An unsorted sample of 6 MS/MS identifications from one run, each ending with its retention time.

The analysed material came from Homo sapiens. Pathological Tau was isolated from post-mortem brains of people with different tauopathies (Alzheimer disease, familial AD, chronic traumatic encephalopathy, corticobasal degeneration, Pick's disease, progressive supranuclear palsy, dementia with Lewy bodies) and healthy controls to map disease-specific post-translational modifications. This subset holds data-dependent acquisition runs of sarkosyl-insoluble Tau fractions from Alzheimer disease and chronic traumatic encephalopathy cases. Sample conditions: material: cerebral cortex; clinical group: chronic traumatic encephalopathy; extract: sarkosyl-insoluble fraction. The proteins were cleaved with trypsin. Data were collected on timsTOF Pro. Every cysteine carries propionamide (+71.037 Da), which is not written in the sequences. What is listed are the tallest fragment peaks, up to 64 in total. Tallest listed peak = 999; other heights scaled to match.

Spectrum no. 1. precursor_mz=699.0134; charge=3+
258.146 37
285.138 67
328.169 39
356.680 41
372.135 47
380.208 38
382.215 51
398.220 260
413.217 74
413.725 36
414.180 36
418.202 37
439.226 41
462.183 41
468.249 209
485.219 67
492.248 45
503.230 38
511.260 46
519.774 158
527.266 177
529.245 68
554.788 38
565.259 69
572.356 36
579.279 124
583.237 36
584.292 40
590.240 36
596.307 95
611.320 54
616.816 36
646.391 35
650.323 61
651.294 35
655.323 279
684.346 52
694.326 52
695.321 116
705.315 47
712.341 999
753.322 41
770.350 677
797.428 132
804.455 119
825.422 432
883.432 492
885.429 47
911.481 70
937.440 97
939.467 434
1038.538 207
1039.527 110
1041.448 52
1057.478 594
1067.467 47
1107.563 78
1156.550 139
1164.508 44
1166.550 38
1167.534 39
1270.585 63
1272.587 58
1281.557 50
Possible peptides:
  HFIEQGINVCLCQSYAK (99%)
Peak annotations:
285.138 → b2
328.169 → b5++
356.680 → b6++
380.208 → b3-H2O
398.220 → b3
413.217 → b7++
462.183 → internal CLC
468.249 → y4
503.230 → internal LCQS
511.260 → b9-NH3++
519.774 → b9++
527.266 → b4
529.245 → y8++
579.279 → y5-NH3
590.240 → internal CLCQ
596.307 → y5
655.323 → b5
684.346 → a6
694.326 → b6-H2O
695.321 → b6-NH3
712.341 → b6
753.322 → y6-NH3
770.350 → y6
797.428 → a7
825.422 → b7
883.432 → y7
911.481 → a8
939.467 → b8
1038.538 → b9
1057.478 → y8
1156.550 → y9
1270.585 → y10
Elution time: 58.9 minutes

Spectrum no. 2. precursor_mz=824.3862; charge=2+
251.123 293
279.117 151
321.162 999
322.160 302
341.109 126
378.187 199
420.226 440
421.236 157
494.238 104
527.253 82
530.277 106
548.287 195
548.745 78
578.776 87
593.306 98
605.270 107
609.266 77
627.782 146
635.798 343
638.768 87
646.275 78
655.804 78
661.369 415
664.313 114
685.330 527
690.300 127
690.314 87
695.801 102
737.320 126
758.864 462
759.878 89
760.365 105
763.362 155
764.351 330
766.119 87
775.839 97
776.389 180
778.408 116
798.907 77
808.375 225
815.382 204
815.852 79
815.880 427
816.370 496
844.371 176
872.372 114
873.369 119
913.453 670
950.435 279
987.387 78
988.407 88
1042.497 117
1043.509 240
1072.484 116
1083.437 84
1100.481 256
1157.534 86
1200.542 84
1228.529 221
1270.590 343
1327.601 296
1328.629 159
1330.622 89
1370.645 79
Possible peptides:
  MFVNNEHDLQVCK (99%)
Peak annotations:
251.123 → a2
279.117 → b2
321.162 → y2
378.187 → b3
420.226 → y3
494.238 → internal HDLQ
530.277 → y4-H2O
548.287 → y4
578.776 → y9++
635.798 → y10++
655.804 → b11-NH3++
661.369 → y5
664.313 → b11++
685.330 → y11++
758.864 → y12++
776.389 → y6
815.382 → precursor-H2O++
815.880 → precursor-NH3++
844.371 → a7
872.372 → b7
873.369 → b7 isotope
913.453 → y7
987.387 → b8
1042.497 → y8
1072.484 → a9
1083.437 → b9-NH3
1100.481 → b9
1200.542 → a10
1228.529 → b10
1270.590 → y10
1327.601 → b11
Elution time: 38.8 minutes

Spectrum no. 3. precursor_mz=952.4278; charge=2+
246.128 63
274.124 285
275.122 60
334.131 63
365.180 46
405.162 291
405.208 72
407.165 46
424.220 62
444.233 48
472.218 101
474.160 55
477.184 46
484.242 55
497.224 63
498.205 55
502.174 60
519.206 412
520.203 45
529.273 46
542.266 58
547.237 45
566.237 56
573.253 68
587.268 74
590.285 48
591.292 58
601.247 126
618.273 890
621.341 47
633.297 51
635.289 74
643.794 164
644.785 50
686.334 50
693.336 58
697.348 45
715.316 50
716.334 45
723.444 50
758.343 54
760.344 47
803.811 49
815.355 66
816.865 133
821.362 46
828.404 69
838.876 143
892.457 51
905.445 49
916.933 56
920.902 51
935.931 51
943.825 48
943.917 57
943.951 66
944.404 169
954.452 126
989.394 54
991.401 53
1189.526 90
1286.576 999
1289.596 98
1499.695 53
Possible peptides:
  CVMNVPSLCGTDHTER (99%)
Peak annotations:
246.128 → a2
274.124 → b2
405.162 → b3
405.208 → y3
502.174 → b4-NH3
519.206 → b4
542.266 → y4
601.247 → b5-NH3
618.273 → b5
635.289 → y11-NH3++
643.794 → y11++
693.336 → y12++
715.316 → b6
758.343 → y6
815.355 → y7
943.917 → precursor-NH3++
989.394 → y8
1189.526 → y10
1286.576 → y11
1499.695 → y13
Elution time: 45.4 minutes

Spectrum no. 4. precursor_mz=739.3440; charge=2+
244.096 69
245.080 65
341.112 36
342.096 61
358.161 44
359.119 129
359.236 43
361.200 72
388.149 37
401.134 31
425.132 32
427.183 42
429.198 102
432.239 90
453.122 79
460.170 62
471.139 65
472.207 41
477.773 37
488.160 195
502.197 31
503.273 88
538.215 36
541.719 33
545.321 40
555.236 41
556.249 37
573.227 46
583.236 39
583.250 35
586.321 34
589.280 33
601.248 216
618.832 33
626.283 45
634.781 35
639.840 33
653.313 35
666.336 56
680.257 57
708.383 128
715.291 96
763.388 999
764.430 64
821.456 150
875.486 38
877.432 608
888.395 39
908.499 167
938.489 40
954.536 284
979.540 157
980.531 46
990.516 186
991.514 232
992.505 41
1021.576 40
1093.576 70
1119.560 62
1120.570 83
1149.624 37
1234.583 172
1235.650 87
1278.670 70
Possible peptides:
  DQDELNPYAAWR (99%)
Peak annotations:
244.096 → b2
341.112 → b3-H2O
342.096 → b3-NH3
358.161 → internal DEL
359.119 → b3
361.200 → y2
432.239 → y3
460.170 → a4
471.139 → b4-NH3
472.207 → internal DELN
488.160 → b4
503.273 → y4
583.236 → b5-H2O
589.280 → internal PYAAW
601.248 → b5
666.336 → y5
715.291 → b6
763.388 → y6
877.432 → y7
990.516 → y8
991.514 → y8 isotope
1119.560 → y9
1120.570 → y9 isotope
1234.583 → y10
Elution time: 62.6 minutes

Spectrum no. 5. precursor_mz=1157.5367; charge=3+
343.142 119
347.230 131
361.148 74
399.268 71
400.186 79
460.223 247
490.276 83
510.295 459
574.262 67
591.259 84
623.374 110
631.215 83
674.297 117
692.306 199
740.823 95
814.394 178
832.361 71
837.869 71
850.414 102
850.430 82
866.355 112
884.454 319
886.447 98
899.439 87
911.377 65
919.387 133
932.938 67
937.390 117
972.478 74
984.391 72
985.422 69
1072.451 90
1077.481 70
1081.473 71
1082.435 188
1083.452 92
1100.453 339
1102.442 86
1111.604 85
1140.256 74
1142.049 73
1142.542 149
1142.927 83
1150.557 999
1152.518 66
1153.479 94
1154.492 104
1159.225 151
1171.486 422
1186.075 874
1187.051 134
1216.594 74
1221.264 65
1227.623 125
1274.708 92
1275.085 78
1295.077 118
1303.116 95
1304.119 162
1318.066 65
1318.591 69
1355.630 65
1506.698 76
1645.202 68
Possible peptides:
  SSWVMTCAYAPSGNFVACGGLDNICSIYSLK (99%)
Peak annotations:
343.142 → b3-H2O
347.230 → y3
361.148 → b3
400.186 → internal GLDN
460.223 → b4
490.276 → y8-H2O++
510.295 → y4
591.259 → b5
623.374 → y5
674.297 → b6-H2O
692.306 → b6
814.394 → y14++
866.355 → b7
884.454 → y7
899.439 → y16++
919.387 → b8-H2O
937.390 → b8
1072.451 → a9
1082.435 → b9-H2O
1100.453 → b9
1142.049 → y21-NH3++
1142.542 → y21-NH3++ isotope
1150.557 → y21++
1153.479 → b10-H2O
1154.492 → b10-H2O isotope
1171.486 → b10
1186.075 → y22++
1303.116 → y24++
Elution time: 96.5 minutes

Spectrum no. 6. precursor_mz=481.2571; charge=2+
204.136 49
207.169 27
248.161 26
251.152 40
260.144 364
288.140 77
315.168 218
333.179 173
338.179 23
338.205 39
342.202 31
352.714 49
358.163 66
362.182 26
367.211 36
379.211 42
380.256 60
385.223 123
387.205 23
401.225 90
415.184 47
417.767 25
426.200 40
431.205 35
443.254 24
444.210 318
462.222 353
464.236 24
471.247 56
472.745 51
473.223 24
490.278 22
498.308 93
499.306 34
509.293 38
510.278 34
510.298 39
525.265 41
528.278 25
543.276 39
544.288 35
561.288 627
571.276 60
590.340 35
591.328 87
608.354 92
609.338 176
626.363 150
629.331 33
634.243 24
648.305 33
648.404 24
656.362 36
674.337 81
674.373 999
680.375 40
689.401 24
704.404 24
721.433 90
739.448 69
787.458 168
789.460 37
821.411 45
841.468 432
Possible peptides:
  CIIVEEGK (99%)
Peak annotations:
204.136 → y2
260.144 → a2
288.140 → b2
315.168 → y3-H2O
333.179 → y3
342.202 → internal IVE
358.163 → internal VEE
385.223 → y7-H2O++
401.225 → b3
415.184 → internal VEEG
444.210 → y4-H2O
462.222 → y4
471.247 → internal IVEE
472.745 → precursor-NH3++
543.276 → y5-H2O
561.288 → y5
629.331 → b5
656.362 → y6-H2O
674.373 → y6
787.458 → y7
Elution time: 24.3 minutes